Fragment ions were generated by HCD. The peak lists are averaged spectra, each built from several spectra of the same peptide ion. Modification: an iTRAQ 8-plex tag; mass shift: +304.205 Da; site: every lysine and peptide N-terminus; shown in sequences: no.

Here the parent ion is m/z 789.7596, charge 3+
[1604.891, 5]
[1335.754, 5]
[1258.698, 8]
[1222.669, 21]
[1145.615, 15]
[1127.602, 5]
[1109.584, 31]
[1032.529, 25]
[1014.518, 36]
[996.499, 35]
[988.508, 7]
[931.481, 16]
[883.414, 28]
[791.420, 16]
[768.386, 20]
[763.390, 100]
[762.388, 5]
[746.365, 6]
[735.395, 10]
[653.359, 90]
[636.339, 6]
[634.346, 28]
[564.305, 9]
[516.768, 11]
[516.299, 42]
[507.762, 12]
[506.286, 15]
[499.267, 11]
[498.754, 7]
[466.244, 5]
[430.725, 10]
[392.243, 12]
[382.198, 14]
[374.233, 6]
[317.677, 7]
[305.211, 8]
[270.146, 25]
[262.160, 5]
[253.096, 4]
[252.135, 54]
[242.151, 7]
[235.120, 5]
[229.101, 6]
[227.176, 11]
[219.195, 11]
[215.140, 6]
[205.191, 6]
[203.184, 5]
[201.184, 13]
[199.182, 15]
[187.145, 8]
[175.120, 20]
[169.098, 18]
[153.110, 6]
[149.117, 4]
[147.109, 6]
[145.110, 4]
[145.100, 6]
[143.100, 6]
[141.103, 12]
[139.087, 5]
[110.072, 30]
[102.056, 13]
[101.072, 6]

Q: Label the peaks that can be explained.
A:
| m/z | ion |
|---|---|
| 101.072 | Q immonium |
| 102.056 | E immonium |
| 110.072 | H immonium |
| 141.103 | internal-PA-CO |
| 169.098 | internal-PA |
| 175.120 | y1 |
| 187.145 | internal-TI-CO |
| 199.182 | internal-IL-CO |
| 215.140 | internal-TI |
| 227.176 | internal-IL |
| 229.101 | internal-PM |
| 235.120 | internal-HP |
| 252.135 | internal-PAT-H2O |
| 253.096 | internal-DH |
| 270.146 | internal-PAT |
| 305.211 | tag ion |
| 392.243 | b1 |
| 498.754 | y8++ |
| 499.267 | y4-NH3 |
| 506.286 | b2 |
| 516.299 | y4 |
| 634.346 | b3 |
| 636.339 | y5-NH3 |
| 653.359 | y5 |
| 735.395 | a4 |
| 746.365 | b4-NH3 |
| 763.390 | b4 |
| 768.386 | y6 |
| 883.414 | y7 |
| 931.481 | b6 |
| 996.499 | y8 |
| 1014.518 | b7-H2O |
| 1032.529 | b7 |
| 1109.584 | y9 |
| 1127.602 | b8-H2O |
| 1145.615 | b8 |
| 1222.669 | y10 |
| 1258.698 | b9 |
| 1335.754 | y11 |
| 1604.891 | y14 |

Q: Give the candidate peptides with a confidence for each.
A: SNQEPATILLIDDHPMLR [99%]

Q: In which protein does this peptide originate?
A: Nitrate/nitrite response regulator protein NarL (narL, P0AF28), residues 2 to 19.

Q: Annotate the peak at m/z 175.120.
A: That peak, m/z 175.120, is y1: the last residue (R), charge 1+.